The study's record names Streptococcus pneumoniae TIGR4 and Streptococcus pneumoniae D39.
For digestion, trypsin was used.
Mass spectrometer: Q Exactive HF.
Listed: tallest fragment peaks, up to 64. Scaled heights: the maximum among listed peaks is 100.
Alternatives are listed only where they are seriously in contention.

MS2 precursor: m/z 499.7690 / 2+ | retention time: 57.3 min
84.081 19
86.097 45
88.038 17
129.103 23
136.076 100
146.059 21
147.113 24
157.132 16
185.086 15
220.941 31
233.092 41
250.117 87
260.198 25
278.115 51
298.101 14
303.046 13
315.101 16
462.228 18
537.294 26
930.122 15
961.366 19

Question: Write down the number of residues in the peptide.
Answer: Number of residues: 8.

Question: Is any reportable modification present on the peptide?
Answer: None to report.

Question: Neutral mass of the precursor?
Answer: 997.523 Da, from (m/z − 1.00728) × 2.

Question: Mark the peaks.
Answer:
- 147.113: y_1
- 260.198: y_2
- 278.115: b_2
- 129.103: y_1-H2O
- 250.117: a_2
- 84.081: immonium K-NH3
- 86.097: immonium L/I
- 136.076: immonium Y

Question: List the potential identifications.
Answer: NYAIYNLK
P(correct): 98%

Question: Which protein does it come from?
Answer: Immunoglobulin A1 protease (iga, Q97QP7, Streptococcus pneumoniae), residues 876 to 883.